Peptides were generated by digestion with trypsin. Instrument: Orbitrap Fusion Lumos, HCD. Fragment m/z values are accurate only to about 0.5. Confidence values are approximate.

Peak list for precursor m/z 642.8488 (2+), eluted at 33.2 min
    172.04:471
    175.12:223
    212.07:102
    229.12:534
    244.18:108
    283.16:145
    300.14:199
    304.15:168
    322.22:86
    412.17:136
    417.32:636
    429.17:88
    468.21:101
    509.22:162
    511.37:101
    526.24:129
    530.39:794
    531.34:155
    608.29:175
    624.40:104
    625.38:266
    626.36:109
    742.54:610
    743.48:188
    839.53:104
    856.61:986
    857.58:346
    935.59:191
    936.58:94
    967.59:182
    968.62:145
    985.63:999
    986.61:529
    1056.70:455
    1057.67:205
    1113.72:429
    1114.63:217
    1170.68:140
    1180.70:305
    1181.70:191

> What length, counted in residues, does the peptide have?
Its length is 12 residues.

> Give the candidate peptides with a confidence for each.
NGGAENVLILER
Probability correct: 99%
Alternatives: -

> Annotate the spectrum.
y1 +R: 175.12
y2 +E: 304.15
y3 +L: 417.32
y4 +I: 530.39
y6 +VL: 742.54
y7 +N: 856.61
y8 +E: 985.63
y9 +A: 1056.70
y10 +G: 1113.72
y11 +G: 1170.68
b2 +NG: 172.04
b3 +G: 229.12
b4 +A: 300.14
b5 +E: 429.17
y7-17: 839.53
y8-18: 967.59
b3-17: 212.07
b4-17: 283.16
b5-17: 412.17
b6-17: 526.24
b7-18: 624.40
b7-17 or y5-18: 625.38
y4 13C: 531.34
y6 13C: 743.48
y7 13C: 857.58
y8 13C: 986.61
y9 13C: 1057.67
y10 13C: 1114.63

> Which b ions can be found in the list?
b2, b3, b4 and b5.

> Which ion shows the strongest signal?
m/z 985.63 is labelled y8, which refers to the last 8 residues (ENVLILER), charge 1+.

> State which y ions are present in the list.
y1, y2, y3, y4, y6, y7, y8, y9, y10 and y11.

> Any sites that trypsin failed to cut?
It has none.